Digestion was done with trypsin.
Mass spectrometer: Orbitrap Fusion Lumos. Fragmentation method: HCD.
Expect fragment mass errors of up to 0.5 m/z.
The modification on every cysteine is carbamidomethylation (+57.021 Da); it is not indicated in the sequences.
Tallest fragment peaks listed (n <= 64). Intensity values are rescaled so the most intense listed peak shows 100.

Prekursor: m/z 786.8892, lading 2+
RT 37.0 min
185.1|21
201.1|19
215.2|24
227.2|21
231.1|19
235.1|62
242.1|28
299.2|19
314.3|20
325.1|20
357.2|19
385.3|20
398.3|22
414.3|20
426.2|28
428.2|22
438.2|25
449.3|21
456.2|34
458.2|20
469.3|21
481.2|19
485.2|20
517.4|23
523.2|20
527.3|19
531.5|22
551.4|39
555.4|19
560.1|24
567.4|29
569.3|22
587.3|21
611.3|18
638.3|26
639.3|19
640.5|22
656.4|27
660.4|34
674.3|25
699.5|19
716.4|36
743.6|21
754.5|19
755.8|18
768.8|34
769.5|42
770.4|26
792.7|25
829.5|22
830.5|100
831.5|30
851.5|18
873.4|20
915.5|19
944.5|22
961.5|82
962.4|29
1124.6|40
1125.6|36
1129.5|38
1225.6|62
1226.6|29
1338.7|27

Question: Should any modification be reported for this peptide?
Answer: No reportable modification.

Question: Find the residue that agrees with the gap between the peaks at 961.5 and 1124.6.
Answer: The separation is 163.1, consistent with tyrosine (Y) at residue mass 163.1.

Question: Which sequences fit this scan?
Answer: YALTYMGLNEIER
Posterior probability: 99%

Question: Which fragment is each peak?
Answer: b2 235.1 | b4 449.3 | y8++ 481.2 | y5 660.4 | y7 830.5 | y7 M+1 831.5 | y8-NH3 944.5 | y8 961.5 | y8 M+1 962.4 | y9 1124.6 | y9 M+1 1125.6 | y10 1225.6 | y10 M+1 1226.6 | y11 1338.7

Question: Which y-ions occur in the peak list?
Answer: y5, y7, y8, y9, y10 and y11.

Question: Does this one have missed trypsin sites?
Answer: Missed sites: 0.

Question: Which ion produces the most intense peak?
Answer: The ion y7 accounts for m/z 830.5: the last 7 residues (GLNEIER), charge 1+.

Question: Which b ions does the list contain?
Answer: b2 and b4.